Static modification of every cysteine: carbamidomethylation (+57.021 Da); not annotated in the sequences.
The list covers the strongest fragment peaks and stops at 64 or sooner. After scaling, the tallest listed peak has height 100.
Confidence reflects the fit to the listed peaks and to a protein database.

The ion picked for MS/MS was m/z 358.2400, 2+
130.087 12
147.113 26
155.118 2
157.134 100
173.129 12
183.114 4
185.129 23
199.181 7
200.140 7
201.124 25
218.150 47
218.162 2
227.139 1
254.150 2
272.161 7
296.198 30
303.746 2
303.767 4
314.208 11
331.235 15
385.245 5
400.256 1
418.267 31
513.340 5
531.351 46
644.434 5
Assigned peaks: y1 +K 147.113, y2 +A 218.150, y3 +L 331.235, y4 +S 418.267, y5 +L 531.351, y6 +L 644.434, b2 +AL 185.129, b4 +LS 385.245, y1-17 130.087, y2-18 200.140, y2-17 201.124, y3-17 314.208, y4-18 400.256, y5-18 513.340, a2 157.134, int(SLA-18) 254.150, int(SLA) 272.161
Rank 1: ALLSLAK
Chance of being right: 0.99
Close rivals: -
PTMs: none | Explained intensity: 85% | Backbone bonds with an ion: 6 of 6 | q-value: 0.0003 | Residues whose order the peaks leave open: none

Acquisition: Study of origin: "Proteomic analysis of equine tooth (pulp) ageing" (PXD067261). In terms of species, the sample is from Equus caballus. Sample conditions: material: dental pulp of cheek tooth; extract: guanidine hydrochloride extract. The peptides result from digestion with trypsin. Which instrument? Q Exactive HF.